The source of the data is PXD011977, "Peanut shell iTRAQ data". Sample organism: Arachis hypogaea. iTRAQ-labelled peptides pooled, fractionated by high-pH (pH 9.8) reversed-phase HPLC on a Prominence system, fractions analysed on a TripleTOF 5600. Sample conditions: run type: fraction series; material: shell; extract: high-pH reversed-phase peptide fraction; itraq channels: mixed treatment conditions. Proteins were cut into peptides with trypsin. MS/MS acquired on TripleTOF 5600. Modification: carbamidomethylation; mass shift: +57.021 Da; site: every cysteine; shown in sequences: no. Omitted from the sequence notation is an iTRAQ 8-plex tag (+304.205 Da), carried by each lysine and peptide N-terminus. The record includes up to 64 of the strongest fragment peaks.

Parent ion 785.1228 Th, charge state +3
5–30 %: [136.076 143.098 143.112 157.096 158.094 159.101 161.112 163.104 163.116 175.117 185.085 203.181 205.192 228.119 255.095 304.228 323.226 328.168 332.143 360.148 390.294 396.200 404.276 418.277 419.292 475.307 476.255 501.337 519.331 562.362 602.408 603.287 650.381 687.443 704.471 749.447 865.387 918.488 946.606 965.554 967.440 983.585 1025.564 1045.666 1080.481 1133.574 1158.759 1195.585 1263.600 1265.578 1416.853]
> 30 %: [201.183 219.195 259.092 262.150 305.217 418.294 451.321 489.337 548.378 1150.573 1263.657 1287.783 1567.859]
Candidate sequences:
#1 LTMVSTEEIVLERPK - high
PTMs: only the fixed ones
Error: -3.5 ppm
Intensity explained: 21%
Cleavages seen: 11 of 14
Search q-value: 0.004
Measured neutral mass: 2352.347 Da
Peak identities: 418.294 (b_1), 451.321 (y_1), 501.337 (b_2-H2O), 548.378 (y_2), 650.381 (b_3), 687.443 (y_3-NH3), 704.471 (y_3), 749.447 (b_4), 946.606 (y_5), 1045.666 (y_6), 1158.759 (y_7), 1287.783 (y_8), 1416.853 (y_9)